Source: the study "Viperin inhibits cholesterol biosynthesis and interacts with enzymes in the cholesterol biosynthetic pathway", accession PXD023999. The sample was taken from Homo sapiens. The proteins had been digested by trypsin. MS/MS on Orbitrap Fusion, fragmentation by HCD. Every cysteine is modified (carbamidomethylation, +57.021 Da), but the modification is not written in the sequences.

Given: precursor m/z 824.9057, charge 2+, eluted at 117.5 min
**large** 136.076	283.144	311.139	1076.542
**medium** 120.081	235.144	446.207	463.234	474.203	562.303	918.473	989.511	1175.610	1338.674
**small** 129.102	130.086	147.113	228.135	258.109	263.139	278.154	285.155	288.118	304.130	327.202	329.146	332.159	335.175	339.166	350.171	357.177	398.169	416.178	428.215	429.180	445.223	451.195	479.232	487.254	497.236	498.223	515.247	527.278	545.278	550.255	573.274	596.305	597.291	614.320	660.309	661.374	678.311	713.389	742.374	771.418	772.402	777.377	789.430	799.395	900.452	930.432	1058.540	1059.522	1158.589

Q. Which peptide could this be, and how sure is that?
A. YFYVSAEQVVQGMK 99%

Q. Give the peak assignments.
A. 120.081: immonium F | 129.102: y1-H2O+ | 130.086: y1-NH3+ | 136.076: immonium Y | 147.113: y1+ | 228.135: internal QV | 235.144: internal YV-CO | 258.109: internal EQ | 263.139: internal YV | 278.154: y2+ | 283.144: a2+ | 285.155: internal VQG | 288.118: internal SAE | 311.139: b2+ | 327.202: internal QVV | 329.146: internal AEQ | 332.159: internal YVS-H2O | 335.175: y3+ | 339.166: internal EQV-H2O | 350.171: internal YVS | 357.177: internal EQV | 416.178: internal SAEQ | 428.215: internal AEQV | 445.223: y4-H2O+ | 446.207: a3+ | 463.234: y4+ | 474.203: b3+ | 545.278: y5-NH3+ | 562.303: y5+ | 573.274: b4+ | 660.309: b5+ | 661.374: y6+ | 772.402: y7-NH3+ | 789.430: y7+ | 918.473: y8+ | 989.511: y9+ | 1058.540: y10-H2O+ | 1059.522: y10-NH3+ | 1076.542: y10+ | 1158.589: y11-NH3+ | 1175.610: y11+ | 1338.674: y12+

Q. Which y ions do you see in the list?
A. y1, y2, y3, y4, y5, y6, y7, y8, y9, y10, y11 and y12.

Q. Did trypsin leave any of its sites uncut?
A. Zero.

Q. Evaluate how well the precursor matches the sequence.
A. The computed m/z is 824.9056; the error is therefore +0.1 ppm.

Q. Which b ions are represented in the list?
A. b2, b3, b4 and b5.